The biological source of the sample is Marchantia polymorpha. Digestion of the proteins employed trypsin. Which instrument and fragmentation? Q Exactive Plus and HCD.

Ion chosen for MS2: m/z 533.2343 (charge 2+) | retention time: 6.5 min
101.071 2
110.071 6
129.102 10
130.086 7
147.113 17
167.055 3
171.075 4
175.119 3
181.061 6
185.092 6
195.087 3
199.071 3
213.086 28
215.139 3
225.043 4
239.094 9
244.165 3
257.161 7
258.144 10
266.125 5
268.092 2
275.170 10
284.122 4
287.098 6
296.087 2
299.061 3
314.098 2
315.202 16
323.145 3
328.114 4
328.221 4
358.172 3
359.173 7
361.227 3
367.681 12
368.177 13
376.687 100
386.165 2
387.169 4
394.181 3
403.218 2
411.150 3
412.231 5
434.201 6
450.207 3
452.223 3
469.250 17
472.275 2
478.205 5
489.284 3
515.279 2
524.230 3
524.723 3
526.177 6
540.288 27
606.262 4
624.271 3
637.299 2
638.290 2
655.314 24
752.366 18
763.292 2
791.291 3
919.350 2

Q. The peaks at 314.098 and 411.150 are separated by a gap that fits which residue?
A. Gap 97.052: proline (P), residue mass 97.053.

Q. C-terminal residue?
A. Lysine [K].

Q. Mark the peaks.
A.
147.113  y1
275.170  y2
412.231  y3
469.250  y4
540.288  y5
655.314  y6
752.366  y7
376.687  y7 2+
434.201  y8 2+
199.071  b2
314.098  b3
411.150  b4
526.177  b5
791.291  b8
919.350  b9
129.102  y1-H2O
130.086  y1-NH3
257.161  y2-H2O
258.144  y2-NH3
452.223  y4-NH3
637.299  y6-H2O
638.290  y6-NH3
367.681  y7-H2O 2+
368.177  y7-NH3 2+
181.061  b2-H2O
296.087  b3-H2O
171.075  a2
524.230  precursor-H2O 2+
524.723  precursor-NH3 2+
185.092  internal-DP-CO
195.087  internal-GH
213.086  internal-DP
266.125  internal-HQ
284.122  internal-PDA
323.145  internal-GHQ
328.114  internal-DPD
394.181  internal-AGHQ
478.205  internal-PDAGH
606.262  internal-PDAGHQ
101.071  imm. Q
110.071  imm. H

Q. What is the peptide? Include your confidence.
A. [-17.0265]-QSDPDAGHQK (almost certain)

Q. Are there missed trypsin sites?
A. No, none.

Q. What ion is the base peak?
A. The m/z 376.687 peak is y7 2+, meaning the last 7 residues (PDAGHQK), charge 2+.

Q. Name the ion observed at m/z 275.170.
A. m/z 275.170 is labelled y2, which refers to the last 2 residues (QK), charge 1+.